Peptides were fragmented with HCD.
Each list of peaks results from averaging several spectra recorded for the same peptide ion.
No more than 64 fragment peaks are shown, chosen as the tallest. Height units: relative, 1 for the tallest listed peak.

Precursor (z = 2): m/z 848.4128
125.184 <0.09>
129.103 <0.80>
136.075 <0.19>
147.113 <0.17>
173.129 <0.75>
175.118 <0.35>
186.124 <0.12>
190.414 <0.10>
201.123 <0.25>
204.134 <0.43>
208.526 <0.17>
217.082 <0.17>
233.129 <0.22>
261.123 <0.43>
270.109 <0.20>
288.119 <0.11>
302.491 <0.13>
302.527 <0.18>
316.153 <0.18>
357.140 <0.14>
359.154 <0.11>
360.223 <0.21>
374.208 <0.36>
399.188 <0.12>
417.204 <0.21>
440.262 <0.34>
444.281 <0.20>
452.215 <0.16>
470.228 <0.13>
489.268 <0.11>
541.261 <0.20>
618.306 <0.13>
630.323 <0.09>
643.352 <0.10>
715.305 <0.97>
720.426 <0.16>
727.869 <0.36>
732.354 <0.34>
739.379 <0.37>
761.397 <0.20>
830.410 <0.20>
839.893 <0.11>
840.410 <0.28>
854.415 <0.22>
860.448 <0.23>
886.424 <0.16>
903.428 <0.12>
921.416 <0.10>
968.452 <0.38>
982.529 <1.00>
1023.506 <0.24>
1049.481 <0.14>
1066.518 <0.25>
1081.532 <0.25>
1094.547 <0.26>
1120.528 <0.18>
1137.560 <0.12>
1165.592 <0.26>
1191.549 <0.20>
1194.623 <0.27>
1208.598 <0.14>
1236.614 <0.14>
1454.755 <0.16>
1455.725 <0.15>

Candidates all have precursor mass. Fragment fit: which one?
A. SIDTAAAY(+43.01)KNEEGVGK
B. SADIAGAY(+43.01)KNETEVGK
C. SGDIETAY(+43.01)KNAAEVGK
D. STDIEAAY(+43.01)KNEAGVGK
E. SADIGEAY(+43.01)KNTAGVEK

Answer: A
Match counts for b and y ions: 14 for A, 2 for B, 3 for C, 4 for D and 1 for E.

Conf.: confident
Fragment assignments: y1-H2O+ (129.103), imm Y (136.075), y1+ (147.113), a2+ (173.129), y2-H2O+ (186.124), b2+ (201.123), y2+ (204.134), internal DTA-H2O (270.109), internal DTA (288.119), b3+ (316.153), internal DTAA (359.154), y4+ (360.223), b4-H2O+ (399.188), b4+ (417.204), b5-H2O+ (470.228), y5+ (489.268), b6-H2O+ (541.261), y6+ (618.306), b7+ (630.323), y7+ (732.354), precursor-NH3++ (839.893), y8+ (860.448), y9-NH3+ (1049.481), y9+ (1066.518), y10-NH3+ (1120.528), y10+ (1137.560), y11-NH3+ (1191.549), y11+ (1208.598)